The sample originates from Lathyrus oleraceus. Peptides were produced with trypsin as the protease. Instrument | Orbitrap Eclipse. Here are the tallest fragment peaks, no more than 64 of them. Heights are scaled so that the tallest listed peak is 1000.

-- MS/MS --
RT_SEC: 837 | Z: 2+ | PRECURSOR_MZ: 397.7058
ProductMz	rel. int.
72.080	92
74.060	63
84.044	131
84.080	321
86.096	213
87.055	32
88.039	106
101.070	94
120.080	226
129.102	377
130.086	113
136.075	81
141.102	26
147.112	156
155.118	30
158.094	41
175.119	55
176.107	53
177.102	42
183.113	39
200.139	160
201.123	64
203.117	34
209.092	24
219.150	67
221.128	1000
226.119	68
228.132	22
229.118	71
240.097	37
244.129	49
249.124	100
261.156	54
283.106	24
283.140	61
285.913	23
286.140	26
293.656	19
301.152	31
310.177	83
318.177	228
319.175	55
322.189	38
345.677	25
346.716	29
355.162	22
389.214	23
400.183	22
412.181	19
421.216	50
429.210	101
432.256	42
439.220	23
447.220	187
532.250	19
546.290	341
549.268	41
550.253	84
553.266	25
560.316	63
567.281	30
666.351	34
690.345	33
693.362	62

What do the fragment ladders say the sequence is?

A precursor at m/z 397.7058 with charge 2+ means a neutral mass of 793.397 Da.

y series from the C-terminal end, starting value H2O + H+ (19.018):
y1 147.112: +128.094 = K
y2 261.156: +114.044 = N
y3 318.177: +57.021 = G
y4 447.220: +129.043 = E
y5 546.290: +99.070 = V
y6 693.362: +147.072 = F
MH+ minus the last y ion: 101.04 = T

The matching sequence is TFVEGNK, which has a calculated mass of 793.397 Da.

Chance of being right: 99%
Peak annotations: 147.11 = y1 +K, 261.16 = y2 +N, 318.18 = y3 +G, 447.22 = y4 +E, 546.29 = y5 +V, 693.36 = y6 +F, 249.12 = b2 +TF, 129.10 = y1-H2O, 130.09 = y1-NH3, 244.13 = y2-NH3, 301.15 = y3-NH3, 429.21 = y4-H2O, 74.06 = a1, 221.13 = a2, 201.12 = VE-CO internal, 229.12 = VE internal, 286.14 = VEG internal, 400.18 = VEGN internal, 72.08 = immonium V, 84.04 = immonium E-H2O, 84.08 = immonium K-NH3, 87.06 = immonium N, 120.08 = immonium F